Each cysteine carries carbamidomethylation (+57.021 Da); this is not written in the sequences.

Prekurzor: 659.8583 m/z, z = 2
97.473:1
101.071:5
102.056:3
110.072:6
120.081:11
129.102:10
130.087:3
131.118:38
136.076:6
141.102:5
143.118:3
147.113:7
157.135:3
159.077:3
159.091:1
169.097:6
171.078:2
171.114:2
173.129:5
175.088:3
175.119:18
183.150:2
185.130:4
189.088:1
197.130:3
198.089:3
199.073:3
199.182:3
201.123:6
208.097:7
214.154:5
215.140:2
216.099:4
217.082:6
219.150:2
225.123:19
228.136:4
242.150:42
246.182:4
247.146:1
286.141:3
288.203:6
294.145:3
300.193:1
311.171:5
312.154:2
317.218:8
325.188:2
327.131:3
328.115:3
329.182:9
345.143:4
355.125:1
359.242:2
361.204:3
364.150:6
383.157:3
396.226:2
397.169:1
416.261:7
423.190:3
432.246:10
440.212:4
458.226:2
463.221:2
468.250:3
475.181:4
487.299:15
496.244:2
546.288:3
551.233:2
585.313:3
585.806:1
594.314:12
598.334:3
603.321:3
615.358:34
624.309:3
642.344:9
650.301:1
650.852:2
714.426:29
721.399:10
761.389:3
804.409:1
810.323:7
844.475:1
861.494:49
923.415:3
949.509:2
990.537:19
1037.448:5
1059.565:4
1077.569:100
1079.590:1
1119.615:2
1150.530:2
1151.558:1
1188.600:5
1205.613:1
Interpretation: LQSEFVQAQLR
Conf.: confident
Modifications: none; Chemical formula: C58H95N17O18; Matched intensity: 64%; Bond coverage: 10 of 10; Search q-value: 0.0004; Order not shown by the fragments: none
Annotation: 1077.569 y(9); 861.494 y(7); 242.150 b(2); 615.358 y(5); 714.426 y(6); 990.537 y(8); 225.123 b(2)-NH3; 175.119 y(1); 487.299 y(4); 594.314 y(10)-H2O++; 120.081 F immonium; 329.182 b(3); 416.261 y(3); 288.203 y(2); 364.150 int. SEF; 217.082 int. SE; 1188.600 y(10)-NH3; 101.071 Q immonium; 214.154 a(2); 311.171 b(3)-H2O; 440.212 b(4)-H2O; 1059.565 y(9)-H2O; 345.143 int. QSE; 216.099 int. QS; 228.136 int. VQ; 603.321 y(10)++; 102.056 E immonium; 198.089 int. QS-H2O; 598.334 y(5)-NH3; 327.131 int. QSE-H2O; 199.073 int. SE-H2O; 650.852 p-H2O++; 458.226 b(4); 219.150 int. FV-CO; 463.221 int. SEFV; 312.154 b(3)-NH3; 844.475 y(7)-NH3; 189.088 int. SE-CO; 247.146 int. FV

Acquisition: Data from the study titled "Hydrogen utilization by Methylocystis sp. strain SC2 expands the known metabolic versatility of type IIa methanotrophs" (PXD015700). The sample is from Methylocystis hydrogenophila. Cell pellets lysed by sonication in 2% sodium deoxycholate with TCEP at 95 °C, alkylated with iodoacetamide, digested with LysC and trypsin, SDC removed with TFA, C18 desalted; label-free LC-MS/MS on Q Exactive. Protein digestion was performed with trypsin. Instrument used: Q Exactive.